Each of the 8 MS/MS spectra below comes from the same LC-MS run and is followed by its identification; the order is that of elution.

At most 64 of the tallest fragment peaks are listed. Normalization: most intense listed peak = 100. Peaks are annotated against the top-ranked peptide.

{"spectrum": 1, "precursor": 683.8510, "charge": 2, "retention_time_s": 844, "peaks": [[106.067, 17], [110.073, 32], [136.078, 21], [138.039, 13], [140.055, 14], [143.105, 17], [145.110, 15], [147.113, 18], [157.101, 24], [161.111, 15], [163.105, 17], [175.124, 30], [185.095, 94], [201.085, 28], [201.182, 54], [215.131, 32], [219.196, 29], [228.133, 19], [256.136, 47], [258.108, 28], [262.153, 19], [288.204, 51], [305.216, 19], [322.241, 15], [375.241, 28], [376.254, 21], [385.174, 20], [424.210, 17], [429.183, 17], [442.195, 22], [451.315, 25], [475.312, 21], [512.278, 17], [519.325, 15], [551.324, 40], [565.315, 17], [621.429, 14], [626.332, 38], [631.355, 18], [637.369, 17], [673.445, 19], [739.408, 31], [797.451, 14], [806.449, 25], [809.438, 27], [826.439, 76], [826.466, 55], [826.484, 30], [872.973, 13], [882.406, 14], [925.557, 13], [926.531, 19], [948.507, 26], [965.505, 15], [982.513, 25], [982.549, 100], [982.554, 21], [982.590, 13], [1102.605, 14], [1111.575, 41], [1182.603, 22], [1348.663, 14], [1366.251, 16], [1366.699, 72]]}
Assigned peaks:
262.153,y2
375.241,y3
626.332,y5
739.408,y6
826.466,y7
982.549,y9
1111.575,y10
1182.603,y11
185.095,b2
256.136,b3
385.174,b4
442.195,b5
809.438,y7-NH3
965.505,y9-NH3
228.133,a3
258.108,int. AEG
110.073,immonium H
Possible identities:
  (ac)-AAAEGVSLNHISR (prob. 99%)
Mods: acetylation on the N-terminus; Explained intensity: 37%; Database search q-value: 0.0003; Precursor neutral mass: 1365.687 Da; Stretches of unproven order: A1-A2, N9-H10, S12-R13

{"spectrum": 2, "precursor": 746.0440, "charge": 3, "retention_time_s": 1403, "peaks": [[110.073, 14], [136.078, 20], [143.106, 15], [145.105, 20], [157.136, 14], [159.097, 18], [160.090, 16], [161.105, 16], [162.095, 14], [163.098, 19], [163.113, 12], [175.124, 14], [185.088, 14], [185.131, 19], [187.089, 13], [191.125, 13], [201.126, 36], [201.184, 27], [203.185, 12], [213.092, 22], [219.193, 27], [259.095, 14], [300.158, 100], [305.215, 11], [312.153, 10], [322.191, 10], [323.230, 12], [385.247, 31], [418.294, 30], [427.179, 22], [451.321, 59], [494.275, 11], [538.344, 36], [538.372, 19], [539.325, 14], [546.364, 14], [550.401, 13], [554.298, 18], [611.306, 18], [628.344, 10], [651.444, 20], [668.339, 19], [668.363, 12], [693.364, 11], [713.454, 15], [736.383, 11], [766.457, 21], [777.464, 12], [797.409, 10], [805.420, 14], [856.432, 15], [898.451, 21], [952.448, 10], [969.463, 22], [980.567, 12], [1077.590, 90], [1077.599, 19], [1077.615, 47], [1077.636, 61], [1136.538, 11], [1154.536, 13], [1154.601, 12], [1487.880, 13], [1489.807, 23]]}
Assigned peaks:
554.298,y5
668.339,y7
898.451,y9
969.463,y10
418.294,b1
546.364,b2
805.420,b5
1154.536,b8
952.448,y10-NH3
1136.538,b8-H2O
Possible identities:
  (itraq8)-LQGSDFDSLATEGGPGPQR (prob. 90%)
Mods: an iTRAQ 8-plex tag on the N-terminus; Explained intensity: 13%; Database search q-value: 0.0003; Precursor neutral mass: 2235.110 Da; Stretches of unproven order: G3-D5, F6-S8, T11-E12, P15-R19

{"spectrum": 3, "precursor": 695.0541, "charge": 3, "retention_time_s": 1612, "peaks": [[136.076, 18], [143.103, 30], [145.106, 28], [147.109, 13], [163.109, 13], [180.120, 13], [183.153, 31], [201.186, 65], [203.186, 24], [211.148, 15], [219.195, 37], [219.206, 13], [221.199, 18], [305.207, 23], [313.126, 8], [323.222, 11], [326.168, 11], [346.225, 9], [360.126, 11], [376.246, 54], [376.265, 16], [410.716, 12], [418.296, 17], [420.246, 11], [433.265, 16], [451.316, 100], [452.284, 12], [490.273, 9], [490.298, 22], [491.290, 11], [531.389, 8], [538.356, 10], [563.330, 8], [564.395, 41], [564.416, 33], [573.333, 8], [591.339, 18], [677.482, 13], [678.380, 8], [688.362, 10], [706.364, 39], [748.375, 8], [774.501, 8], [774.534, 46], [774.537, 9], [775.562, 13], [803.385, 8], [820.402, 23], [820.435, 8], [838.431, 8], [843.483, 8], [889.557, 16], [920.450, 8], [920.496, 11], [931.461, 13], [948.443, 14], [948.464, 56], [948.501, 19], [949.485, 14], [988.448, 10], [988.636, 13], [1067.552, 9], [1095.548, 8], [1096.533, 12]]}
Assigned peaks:
451.316,y1
564.395,y2
677.482,y3
774.537,y4
889.557,y5
988.636,y6
376.246,b1
490.298,b2
591.339,b3
706.364,b4
820.402,b5
948.464,b6
1095.548,b7
573.333,b3-H2O
688.362,b4-H2O
803.385,b5-NH3
931.461,b6-NH3
326.168,int. DPL
Possible identities:
  (itraq8)-ANTDNQFVDPLLK(itraq8) (prob. 99%)
Mods: an iTRAQ 8-plex tag on the N-terminus and an iTRAQ 8-plex tag on K13; Explained intensity: 38%; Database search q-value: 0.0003; Precursor neutral mass: 2082.140 Da; Stretches of unproven order: none

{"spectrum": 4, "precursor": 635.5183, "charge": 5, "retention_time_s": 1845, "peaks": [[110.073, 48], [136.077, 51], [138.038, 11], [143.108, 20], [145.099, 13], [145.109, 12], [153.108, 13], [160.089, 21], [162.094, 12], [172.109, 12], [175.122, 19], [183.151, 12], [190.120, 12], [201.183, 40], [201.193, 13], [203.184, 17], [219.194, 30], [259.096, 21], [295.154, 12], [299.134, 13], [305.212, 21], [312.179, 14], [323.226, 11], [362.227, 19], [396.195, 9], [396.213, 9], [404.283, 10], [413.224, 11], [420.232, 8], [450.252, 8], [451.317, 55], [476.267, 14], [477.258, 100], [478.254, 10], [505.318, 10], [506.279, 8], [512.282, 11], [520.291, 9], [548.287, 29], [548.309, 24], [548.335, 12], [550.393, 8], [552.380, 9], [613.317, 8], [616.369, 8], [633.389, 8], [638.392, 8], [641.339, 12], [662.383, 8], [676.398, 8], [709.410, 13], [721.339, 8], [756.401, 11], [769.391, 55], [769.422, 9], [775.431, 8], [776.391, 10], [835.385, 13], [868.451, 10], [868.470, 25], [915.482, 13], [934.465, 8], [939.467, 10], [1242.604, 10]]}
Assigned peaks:
312.179,y2
413.224,y3
641.339,y5
769.391,y7
868.470,y8
362.227,b1
477.258,b2
548.309,b3
775.431,b5
295.154,y2-NH3
396.195,y3-NH3
915.482,b7-H2O
1242.604,b9-NH3
110.073,immonium H
136.077,immonium Y
305.212,cleaved tag
Possible identities:
  (itraq8)-GDALNASYYHVVNPLTNTAVGAEVTHR (prob. 90%)
Mods: an iTRAQ 8-plex tag on the N-terminus; Explained intensity: 40%; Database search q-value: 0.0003; Precursor neutral mass: 3172.555 Da; Stretches of unproven order: L4-N5, A6-A19, G21-A22, E23-V24, H26-R27

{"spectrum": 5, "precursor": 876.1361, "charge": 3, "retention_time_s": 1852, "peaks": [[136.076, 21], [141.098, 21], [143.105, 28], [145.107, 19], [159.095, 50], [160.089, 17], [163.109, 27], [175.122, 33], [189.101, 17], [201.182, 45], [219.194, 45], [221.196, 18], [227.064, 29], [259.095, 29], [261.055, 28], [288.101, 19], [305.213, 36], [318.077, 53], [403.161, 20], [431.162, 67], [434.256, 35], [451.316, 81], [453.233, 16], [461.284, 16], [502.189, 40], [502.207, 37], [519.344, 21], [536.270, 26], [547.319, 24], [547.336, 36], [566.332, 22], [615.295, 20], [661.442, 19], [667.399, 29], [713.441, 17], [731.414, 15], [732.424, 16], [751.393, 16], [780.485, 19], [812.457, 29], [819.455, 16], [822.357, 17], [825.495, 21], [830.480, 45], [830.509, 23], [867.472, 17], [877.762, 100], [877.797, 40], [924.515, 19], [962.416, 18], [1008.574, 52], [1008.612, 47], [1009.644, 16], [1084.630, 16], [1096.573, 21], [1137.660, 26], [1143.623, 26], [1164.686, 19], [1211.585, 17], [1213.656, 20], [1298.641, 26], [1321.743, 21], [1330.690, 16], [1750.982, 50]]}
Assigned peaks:
451.316,y1
566.332,y2
667.399,y3
780.485,y4
924.515,y6
1096.573,y8
434.256,b1
547.336,b2
731.414,b4
830.480,b5
1143.623,b8
519.344,a2
305.213,cleaved tag
Possible identities:
  (itraq8)-ELPSVPTDWSNGDGSLTDK(itraq8) (prob. 99%)
Mods: an iTRAQ 8-plex tag on the N-terminus and an iTRAQ 8-plex tag on K19; Explained intensity: 22%; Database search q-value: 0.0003; Precursor neutral mass: 2625.386 Da; Stretches of unproven order: P3-S4, P6-D8, W9-N11, G12-D13, G14-S15

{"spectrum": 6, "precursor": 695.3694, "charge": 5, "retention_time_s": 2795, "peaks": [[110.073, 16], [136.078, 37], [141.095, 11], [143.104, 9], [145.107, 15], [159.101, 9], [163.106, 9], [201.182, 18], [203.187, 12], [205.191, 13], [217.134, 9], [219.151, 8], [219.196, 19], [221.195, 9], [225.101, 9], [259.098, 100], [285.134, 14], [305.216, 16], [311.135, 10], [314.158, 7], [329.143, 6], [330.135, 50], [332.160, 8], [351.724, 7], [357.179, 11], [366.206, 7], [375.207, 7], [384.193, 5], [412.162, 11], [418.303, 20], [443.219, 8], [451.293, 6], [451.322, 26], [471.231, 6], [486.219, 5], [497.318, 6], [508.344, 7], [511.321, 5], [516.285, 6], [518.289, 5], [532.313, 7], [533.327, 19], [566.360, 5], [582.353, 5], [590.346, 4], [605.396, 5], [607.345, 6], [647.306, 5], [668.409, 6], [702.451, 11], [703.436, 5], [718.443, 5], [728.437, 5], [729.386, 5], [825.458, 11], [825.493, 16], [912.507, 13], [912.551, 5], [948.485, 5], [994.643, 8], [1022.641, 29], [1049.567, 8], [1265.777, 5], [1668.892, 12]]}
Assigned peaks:
451.322,y1
728.437,y3
825.493,y4
912.507,y5
1049.567,y6
418.303,b1
1265.777,b6
516.285,y6-H2O^2
668.409,b7-NH3^2
332.160,int. PFS
647.306,int. PFSLSD
110.073,immonium H
136.078,immonium Y
305.216,cleaved tag
Possible identities:
  (itraq8)-LNGK(itraq8)PFSLSDAEYFVFHSPYNK(itraq8) (prob. 90%)
Mods: an iTRAQ 8-plex tag on the N-terminus, an iTRAQ 8-plex tag on K4 and an iTRAQ 8-plex tag on K22; Explained intensity: 24%; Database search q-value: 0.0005; Precursor neutral mass: 3471.811 Da; Stretches of unproven order: N2-F6, S7-F16, Y20-N21

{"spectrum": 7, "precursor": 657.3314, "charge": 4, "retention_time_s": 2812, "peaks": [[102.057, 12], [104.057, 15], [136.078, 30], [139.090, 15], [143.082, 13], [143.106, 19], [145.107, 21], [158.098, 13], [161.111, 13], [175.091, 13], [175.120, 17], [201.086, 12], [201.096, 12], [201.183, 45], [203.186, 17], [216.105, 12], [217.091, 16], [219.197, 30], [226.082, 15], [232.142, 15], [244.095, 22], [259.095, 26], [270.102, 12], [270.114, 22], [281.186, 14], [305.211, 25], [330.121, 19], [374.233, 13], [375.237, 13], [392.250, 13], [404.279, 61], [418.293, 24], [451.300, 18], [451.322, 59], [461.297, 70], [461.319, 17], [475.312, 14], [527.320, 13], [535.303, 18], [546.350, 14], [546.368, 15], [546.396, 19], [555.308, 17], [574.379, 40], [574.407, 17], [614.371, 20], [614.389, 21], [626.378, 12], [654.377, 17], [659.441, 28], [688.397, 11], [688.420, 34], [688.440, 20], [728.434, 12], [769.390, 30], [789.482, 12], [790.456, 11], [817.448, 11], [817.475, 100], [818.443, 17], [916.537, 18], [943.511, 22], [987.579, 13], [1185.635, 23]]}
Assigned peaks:
451.322,y1
614.389,y2
728.434,y3
943.511,y5
404.279,b1
461.297,b2
574.379,b3
688.420,b4
817.475,b5
916.537,b6
987.579,b7
1185.635,b9-H2O
546.396,a3
136.078,immonium Y
305.211,cleaved tag
Possible identities:
  (itraq8)-VGINEVAESMMAFNTNYK(itraq8) (prob. 99%)
Mods: an iTRAQ 8-plex tag on the N-terminus and an iTRAQ 8-plex tag on K18; Explained intensity: 40%; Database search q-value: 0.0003; Precursor neutral mass: 2625.296 Da; Stretches of unproven order: E8-F13, N14-T15

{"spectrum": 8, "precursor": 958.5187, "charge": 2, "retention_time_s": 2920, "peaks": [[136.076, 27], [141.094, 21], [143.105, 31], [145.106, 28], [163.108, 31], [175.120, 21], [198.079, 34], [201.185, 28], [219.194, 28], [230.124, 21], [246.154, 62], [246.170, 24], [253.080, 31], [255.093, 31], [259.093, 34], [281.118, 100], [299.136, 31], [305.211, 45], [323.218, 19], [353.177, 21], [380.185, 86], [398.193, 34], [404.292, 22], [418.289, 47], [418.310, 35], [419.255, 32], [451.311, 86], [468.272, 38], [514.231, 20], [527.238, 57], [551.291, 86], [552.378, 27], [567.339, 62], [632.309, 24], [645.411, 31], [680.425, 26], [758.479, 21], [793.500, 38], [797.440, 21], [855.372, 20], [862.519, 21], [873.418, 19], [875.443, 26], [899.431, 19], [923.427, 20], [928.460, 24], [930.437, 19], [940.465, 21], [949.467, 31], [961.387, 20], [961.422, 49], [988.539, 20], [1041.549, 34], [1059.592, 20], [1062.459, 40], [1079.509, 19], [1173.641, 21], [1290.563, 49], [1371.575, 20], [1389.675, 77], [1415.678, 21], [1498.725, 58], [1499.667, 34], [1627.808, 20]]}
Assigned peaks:
175.120,y1
246.154,y2
875.443,y8
988.539,y9
1498.725,y13
418.289,b1
797.440,b4
928.460,b5
1041.549,b6
551.291,y10-H2O^2
136.076,immonium Y
Possible identities:
  (itraq8)-IYSEMIGNVMIDAR (prob. 90%)
Mods: an iTRAQ 8-plex tag on the N-terminus; Explained intensity: 19%; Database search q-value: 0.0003; Precursor neutral mass: 1915.023 Da; Stretches of unproven order: Y2-E4, G7-D12

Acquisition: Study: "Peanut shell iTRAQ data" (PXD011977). The sample was taken from Arachis hypogaea. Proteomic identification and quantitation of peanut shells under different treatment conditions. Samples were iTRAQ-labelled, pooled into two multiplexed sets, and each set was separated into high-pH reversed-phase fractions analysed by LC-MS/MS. Sample details: run type: fraction series; material: shell; extract: high-pH reversed-phase peptide fraction; itraq channels: mixed treatment conditions. Proteins were digested with trypsin. The experiment used TripleTOF 5600 as its mass spectrometer.